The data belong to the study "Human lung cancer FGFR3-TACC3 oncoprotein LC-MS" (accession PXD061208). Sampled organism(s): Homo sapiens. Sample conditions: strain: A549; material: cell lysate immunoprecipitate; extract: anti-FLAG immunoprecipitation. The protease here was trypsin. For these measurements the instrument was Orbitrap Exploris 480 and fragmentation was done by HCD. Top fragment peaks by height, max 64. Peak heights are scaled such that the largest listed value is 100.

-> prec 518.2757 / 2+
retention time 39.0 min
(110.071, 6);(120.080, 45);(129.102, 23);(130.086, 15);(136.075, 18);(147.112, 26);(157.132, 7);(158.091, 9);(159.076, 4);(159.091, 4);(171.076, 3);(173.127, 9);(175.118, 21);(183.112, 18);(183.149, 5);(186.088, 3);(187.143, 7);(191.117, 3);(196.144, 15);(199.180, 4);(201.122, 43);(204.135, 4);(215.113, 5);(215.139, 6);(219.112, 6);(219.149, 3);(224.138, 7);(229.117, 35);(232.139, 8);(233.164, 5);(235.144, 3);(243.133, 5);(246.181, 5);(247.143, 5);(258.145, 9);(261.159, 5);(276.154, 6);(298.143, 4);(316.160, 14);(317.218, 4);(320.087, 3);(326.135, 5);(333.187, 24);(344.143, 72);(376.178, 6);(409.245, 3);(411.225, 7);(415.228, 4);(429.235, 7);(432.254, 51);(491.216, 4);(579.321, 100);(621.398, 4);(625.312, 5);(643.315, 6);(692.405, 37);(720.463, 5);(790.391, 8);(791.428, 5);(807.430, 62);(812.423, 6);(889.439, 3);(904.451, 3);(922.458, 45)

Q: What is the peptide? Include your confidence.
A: {"LDDLFVTGR": 0.99}

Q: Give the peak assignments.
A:
120.08  immonium F
158.09  y1-NH3
159.08  internal TG
175.12  y1
201.12  a2
215.11  y2-NH3
219.15  internal FV-CO
229.12  b2
232.14  y2
233.16  internal LF-CO
247.14  internal FV
258.15  internal VTG
261.16  internal LF
316.16  y3-NH3
326.14  b3-H2O
333.19  y3
344.14  b3
415.23  y4-NH3
432.25  y4
579.32  y5
692.41  y6
807.43  y7
904.45  y8-H2O
922.46  y8

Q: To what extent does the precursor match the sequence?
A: From the calculated m/z, 518.2771, an error of -2.7 ppm follows.

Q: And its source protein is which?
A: U7 snRNA-associated Sm-like protein LSm10 (LSM10, Q969L4), residues 69 to 77.